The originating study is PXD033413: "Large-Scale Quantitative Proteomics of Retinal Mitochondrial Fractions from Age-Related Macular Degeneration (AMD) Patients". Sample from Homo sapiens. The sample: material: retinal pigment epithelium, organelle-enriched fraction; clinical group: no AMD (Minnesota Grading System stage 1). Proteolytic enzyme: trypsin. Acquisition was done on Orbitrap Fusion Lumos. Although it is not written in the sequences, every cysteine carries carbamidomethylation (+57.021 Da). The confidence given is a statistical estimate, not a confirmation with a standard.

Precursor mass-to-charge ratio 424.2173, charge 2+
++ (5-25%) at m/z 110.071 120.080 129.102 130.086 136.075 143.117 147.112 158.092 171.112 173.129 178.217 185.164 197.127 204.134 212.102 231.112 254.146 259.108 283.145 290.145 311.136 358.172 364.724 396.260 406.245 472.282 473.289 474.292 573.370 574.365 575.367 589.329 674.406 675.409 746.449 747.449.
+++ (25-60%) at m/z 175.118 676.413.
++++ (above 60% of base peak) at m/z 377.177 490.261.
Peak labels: 120.080 immonium F, 158.092 y1-17, 175.118 y1, 231.112 a2, 259.108 b2, 358.172 b3, 490.261 y4, 589.329 y5
Peptide candidates: {"(pyro)-QFVSDLR": 0.80}